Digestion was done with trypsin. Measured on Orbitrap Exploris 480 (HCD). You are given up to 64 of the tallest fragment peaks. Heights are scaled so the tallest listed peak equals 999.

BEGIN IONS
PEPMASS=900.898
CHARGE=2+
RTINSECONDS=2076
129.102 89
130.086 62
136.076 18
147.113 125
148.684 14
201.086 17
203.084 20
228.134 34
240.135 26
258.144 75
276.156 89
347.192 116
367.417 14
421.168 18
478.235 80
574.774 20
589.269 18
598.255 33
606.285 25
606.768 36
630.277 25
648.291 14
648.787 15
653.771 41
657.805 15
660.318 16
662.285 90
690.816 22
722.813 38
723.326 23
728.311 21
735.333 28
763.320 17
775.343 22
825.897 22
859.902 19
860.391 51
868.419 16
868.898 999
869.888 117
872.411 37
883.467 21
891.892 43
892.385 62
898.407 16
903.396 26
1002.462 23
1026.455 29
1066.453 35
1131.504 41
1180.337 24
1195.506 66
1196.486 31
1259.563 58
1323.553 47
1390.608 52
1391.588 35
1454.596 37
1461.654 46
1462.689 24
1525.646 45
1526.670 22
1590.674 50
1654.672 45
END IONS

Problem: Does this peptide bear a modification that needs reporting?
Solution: Yes, the peptide is modified: oxidation on M4.

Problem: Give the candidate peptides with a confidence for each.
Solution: LNEM(ox)RDQYEQMAEK 99%

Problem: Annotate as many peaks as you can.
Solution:
ion	m/z
y1-H2O	129.10
y1-NH3	130.09
imm(Y)	136.08
y1	147.11
b2	228.13
y2-H2O	258.14
y2	276.16
y3	347.19
internal-QYE	421.17
y4	478.24
y5-NH3	589.27
b9 2+	598.26
y5	606.29
b10-NH3 2+	653.77
b5	660.32
b10 2+	662.29
y11-CH4SO 2+	690.82
y11 2+	722.81
y6	735.33
b12 2+	763.32
b6	775.34
p-CH4SO 2+	868.90
p-H2O 2+	891.89
p-NH3 2+	892.39
y7	898.41
b7	903.40
b8-CH4SO	1002.46
y8	1026.46
b8	1066.45
b9-CH4SO	1131.50
b9	1195.51
b10-CH4SO	1259.56
b10	1323.55
b11-CH4SO	1390.61
b11	1454.60
b12	1525.65
b13-CH4SO	1590.67
b13	1654.67

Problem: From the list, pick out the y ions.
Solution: y1, y2, y3, y4, y5, y6, y7, y8 and y11.

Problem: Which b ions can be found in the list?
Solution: b2, b5, b6, b7, b8, b9, b10, b11, b12 and b13.

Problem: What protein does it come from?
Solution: Keratin, type I cytoskeletal 16 (KRT16, P08779), residues 286 to 299.

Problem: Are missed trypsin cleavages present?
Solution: After R5; 1 in total.